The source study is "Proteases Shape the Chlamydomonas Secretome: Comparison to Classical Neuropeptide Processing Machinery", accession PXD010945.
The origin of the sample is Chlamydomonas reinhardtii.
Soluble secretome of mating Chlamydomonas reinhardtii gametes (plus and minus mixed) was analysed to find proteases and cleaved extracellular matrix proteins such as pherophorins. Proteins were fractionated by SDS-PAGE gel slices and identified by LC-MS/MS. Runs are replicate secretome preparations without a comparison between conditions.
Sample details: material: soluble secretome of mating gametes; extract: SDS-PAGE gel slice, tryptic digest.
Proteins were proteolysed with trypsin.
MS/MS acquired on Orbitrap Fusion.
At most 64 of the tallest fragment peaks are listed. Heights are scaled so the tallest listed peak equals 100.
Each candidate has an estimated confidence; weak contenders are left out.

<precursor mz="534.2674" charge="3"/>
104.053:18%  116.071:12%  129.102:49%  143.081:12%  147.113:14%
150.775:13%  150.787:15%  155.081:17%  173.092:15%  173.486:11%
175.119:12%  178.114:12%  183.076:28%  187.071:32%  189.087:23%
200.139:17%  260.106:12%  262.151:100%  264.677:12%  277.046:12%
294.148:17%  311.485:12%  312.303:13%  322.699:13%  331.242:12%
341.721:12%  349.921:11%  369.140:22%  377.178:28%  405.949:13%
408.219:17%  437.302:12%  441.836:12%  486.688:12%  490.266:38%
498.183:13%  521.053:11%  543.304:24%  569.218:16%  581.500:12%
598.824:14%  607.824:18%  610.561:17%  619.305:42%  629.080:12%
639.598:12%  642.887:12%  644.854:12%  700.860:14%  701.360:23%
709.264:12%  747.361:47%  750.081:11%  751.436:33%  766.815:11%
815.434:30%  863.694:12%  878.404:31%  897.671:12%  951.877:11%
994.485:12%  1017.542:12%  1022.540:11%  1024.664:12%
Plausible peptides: {"EAGEEAAKPVEPVM[+15.9949]K": "99%"}
Modified residues: oxidation on M14; Calculated monoisotopic mass: 1599.7814 Da; Error: -0.7 ppm; Share of listed intensity explained: 37%; Protein: Heat shock protein 90C (HSP90C, Q66T67); Location: 314-328; Taxon: Chlamydomonas reinhardtii; Measured neutral mass: 1599.780 Da
Identified fragments: [(104.053, "immonium M"), (129.102, "y1-H2O"), (147.113, "y1"), (173.092, "a2"), (183.076, "b2-H2O"), (294.148, "y2"), (369.140, "b4-H2O"), (408.219, "y7^2+"), (490.266, "y4"), (498.183, "b5-H2O"), (543.304, "y10^2+"), (569.218, "b6-H2O"), (598.824, "y11-H2O^2+"), (607.824, "y11^2+"), (619.305, "y5"), (700.860, "y13^2+"), (701.360, "y6-NH3"), (751.436, "y7-CH4SO"), (815.434, "y7")]